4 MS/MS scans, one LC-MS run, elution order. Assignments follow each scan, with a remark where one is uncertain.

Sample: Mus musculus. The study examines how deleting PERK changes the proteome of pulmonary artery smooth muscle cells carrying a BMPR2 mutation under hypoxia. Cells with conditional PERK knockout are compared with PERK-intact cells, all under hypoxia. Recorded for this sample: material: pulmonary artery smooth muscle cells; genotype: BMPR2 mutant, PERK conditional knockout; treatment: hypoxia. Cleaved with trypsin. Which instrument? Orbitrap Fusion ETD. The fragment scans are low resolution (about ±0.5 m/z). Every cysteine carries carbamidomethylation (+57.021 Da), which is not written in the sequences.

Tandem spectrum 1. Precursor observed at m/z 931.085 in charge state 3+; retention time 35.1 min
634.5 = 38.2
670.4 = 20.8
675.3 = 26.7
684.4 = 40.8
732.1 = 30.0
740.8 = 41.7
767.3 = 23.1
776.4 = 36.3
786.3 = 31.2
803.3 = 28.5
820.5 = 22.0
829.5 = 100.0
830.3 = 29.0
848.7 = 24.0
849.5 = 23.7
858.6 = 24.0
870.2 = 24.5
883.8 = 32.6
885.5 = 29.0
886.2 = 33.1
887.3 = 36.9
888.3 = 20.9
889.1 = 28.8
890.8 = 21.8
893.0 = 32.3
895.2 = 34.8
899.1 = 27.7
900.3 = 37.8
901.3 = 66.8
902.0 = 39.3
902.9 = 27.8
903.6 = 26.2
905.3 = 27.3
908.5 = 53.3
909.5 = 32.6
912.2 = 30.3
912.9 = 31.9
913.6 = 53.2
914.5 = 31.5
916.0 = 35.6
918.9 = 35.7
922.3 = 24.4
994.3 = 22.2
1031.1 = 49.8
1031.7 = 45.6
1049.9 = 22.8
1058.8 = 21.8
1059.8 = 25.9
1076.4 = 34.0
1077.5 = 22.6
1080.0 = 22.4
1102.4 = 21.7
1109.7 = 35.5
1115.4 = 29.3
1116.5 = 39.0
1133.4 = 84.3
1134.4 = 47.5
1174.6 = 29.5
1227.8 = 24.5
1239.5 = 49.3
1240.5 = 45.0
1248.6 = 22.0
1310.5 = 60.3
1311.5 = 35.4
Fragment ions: {"y6": 675.3, "y7 +Q": 803.3, "y9 +CL": 1076.4, "y10 +Y": 1239.5, "y11 +A": 1310.5, "y14++ +PHL": 829.5, "b10": 1133.4, "b12++ +PH": 684.4, "b13++ +L": 740.8, "b14++ +A": 776.4, "b17++ +YCL": 994.3, "b18++ +Q": 1058.8, "y14-H2O++": 820.5, "b10-H2O": 1115.4, "b14-H2O++": 767.3, "y9 isotope": 1077.5, "b10 isotope": 1134.4, "y10 isotope": 1240.5, "y11 isotope": 1311.5}
Top hit: ETETQDRGSEPHLAYCLQQEGDRA picked at isotope +1, probability 90%
Source protein: Sphingomyelin phosphodiesterase 2 (Smpd2, O70572); Order not shown by the fragments: E1-E10, P11-H12, C16-L17, Q19-A24

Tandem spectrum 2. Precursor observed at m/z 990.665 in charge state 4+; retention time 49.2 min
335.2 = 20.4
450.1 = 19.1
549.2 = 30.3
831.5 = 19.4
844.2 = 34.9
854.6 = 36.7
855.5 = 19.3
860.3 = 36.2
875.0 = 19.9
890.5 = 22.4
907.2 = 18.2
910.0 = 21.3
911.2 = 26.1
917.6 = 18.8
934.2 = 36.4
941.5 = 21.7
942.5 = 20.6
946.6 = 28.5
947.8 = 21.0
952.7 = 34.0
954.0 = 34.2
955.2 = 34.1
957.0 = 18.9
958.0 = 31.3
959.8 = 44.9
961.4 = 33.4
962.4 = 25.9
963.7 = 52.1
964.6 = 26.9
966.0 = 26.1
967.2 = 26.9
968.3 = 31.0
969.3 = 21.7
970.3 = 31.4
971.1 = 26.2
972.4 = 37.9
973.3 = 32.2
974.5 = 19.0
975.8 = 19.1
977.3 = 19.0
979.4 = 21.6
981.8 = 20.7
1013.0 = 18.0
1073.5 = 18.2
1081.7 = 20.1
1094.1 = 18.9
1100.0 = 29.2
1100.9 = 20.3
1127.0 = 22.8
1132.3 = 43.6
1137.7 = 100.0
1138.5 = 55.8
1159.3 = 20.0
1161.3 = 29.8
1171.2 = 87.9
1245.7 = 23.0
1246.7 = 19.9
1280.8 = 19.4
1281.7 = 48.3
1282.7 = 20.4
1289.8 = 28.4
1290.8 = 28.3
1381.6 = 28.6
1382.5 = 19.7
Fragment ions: {"y2 +CR": 335.2, "y3 +D": 450.1, "y4 +V": 549.2, "y7 +NNI": 890.5, "y8 +S": 977.3, "y22++": 1289.8, "y22+++": 860.3, "b16++": 907.2, "b18++ +VL": 1013.0, "b19++ +H": 1081.7, "b22++ +CPA": 1245.7, "b25+++ +ACT": 941.5, "b29+++": 1100.0, "y28+++ or b29-H2O+++": 1094.1, "y9 or b30+++": 1137.7, "b20++ or b10-H2O": 1161.3}
Top hit: EFVCSGHQSFMAPSCSVLHCPAACTCSNNIVDCR picked at isotope +1, probability 90%
Source protein: Slit homolog 2 protein (Slit2, Q9R1B9); Order not shown by the fragments: E1-A12, P13-S16, V17-L18, C20-A22, A23-T25, C33-R34

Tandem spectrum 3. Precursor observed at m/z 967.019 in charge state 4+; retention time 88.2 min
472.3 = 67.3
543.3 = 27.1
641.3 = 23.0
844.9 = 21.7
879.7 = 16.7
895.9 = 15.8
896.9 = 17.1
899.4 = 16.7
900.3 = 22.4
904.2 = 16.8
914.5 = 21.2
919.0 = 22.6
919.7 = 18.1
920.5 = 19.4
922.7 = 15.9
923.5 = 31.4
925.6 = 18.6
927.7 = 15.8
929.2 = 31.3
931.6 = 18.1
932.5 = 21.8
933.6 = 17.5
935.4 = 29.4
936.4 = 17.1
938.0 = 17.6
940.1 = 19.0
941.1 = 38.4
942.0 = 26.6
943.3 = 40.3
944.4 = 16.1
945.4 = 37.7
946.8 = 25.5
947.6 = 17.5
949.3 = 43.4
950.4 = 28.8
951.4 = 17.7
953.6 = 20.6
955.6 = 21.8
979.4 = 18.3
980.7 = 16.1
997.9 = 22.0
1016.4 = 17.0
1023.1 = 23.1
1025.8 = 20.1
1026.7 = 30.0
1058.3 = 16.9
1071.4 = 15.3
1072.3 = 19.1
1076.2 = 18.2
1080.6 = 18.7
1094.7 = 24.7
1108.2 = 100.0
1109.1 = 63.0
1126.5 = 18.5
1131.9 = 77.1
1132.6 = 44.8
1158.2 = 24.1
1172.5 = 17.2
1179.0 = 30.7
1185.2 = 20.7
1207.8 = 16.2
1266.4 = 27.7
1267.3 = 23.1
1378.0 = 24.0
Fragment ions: {"y4": 472.3, "y5 +A": 543.3, "y8 +ENY": 949.3, "y30+++": 1108.2, "y33+++ +PGG": 1179.0, "b8": 641.3, "b11 +PLQ": 979.4, "b22++": 1131.9, "b25++ +GLV": 1266.4, "b24-H2O++ or y22-H2O++": 1207.8, "y8 isotope": 950.4}
Top hit: TSAAPGGVPLQPQDLEFTKLPNGLVIASLENYAPLSR picked at isotope +1, probability 50%; alternatively TSAAPGGVPLQPQDLEFTKLPN(+0.98)GLVIASLENYAPLSR, probability 10%

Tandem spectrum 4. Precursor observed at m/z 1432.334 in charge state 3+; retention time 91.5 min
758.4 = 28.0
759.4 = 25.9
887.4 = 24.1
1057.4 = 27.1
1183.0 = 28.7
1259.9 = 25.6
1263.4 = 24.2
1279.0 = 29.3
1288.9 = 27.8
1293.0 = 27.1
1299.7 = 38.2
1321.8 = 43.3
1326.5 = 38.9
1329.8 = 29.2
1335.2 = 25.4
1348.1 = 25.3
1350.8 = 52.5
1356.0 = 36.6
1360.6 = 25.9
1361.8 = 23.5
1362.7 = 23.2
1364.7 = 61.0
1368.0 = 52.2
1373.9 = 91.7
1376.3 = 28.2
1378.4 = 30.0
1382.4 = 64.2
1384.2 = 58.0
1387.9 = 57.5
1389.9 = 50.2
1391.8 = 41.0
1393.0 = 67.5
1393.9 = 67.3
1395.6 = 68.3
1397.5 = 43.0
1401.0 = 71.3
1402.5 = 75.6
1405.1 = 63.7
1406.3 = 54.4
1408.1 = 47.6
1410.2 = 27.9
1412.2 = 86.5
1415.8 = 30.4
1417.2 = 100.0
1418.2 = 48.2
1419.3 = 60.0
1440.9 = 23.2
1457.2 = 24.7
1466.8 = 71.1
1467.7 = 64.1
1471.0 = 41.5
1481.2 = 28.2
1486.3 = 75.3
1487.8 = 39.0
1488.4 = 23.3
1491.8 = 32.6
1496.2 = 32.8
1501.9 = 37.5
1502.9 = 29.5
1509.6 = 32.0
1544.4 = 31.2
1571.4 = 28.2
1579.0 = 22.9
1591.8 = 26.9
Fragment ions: {"y7": 758.4, "y8 +E": 887.4, "y10 +AV": 1057.4, "y14": 1466.8, "y24++": 1279.0, "y35+++": 1259.9, "b12-NH3": 1360.6, "y14 isotope": 1467.7}
Top hit: EMQENDASMQNVVFDYLHATAFQGTPLAQAVEGPSENVR picked at isotope +1, probability 30%; alternatively EMQENDASMQNVVFDYLHATAFQGTPLAQ(+0.98)AVEGPSENVR, probability 5%